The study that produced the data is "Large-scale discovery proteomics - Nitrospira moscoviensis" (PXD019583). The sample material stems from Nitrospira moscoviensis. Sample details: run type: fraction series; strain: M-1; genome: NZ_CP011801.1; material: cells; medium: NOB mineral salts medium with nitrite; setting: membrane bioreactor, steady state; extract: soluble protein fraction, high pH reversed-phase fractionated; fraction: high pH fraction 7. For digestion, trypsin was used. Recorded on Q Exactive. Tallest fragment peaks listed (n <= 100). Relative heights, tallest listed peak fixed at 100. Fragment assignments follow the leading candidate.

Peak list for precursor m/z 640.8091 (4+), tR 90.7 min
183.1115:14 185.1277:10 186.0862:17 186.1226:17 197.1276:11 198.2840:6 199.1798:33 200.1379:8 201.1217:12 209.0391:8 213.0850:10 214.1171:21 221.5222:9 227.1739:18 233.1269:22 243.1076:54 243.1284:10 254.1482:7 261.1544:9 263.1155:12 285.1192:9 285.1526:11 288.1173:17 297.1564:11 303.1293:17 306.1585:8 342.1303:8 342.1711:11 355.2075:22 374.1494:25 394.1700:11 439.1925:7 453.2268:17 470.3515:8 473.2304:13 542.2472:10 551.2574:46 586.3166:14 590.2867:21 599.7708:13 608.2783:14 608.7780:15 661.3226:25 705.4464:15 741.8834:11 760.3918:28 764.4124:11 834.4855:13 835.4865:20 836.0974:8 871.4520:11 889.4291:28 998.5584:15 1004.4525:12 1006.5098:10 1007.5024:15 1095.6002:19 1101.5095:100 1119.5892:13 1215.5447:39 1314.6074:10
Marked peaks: {"y9": 1101.5095, "GGQ internal": 243.1076, "y9²⁺": 551.2574, "y10": 1215.5447, "b8": 760.3918, "y7": 889.4291, "y5": 661.3226, "MGGQ internal": 374.1494, "y4": 590.2867, "NV internal": 214.1171, "NV-CO internal": 186.1226, "b3": 303.1293, "y3": 453.2268, "GQ internal": 186.0862, "y10²⁺ iso1": 608.7780, "LS-H2O internal": 183.1115, "y10²⁺": 608.2783, "b6": 586.3166, "y10-NH3²⁺": 599.7708, "b5": 473.2304, "LS internal": 201.1217, "y8": 1004.4525, "NVA internal": 285.1526, "PD internal": 213.0850, "y11": 1314.6074, "AL internal": 185.1277, "y9-H2O²⁺": 542.2472, "b3-H2O": 285.1192, "PDE internal": 342.1303, "y2": 306.1585}
Best hit: STNVALSSIMGGQVNPDEVAHFMR (confidence 99%)
Mods: none; Monoisotopic mass: 2559.2210 Da; Intensity explained: 61%; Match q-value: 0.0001; Taxon: Nitrospira moscoviensis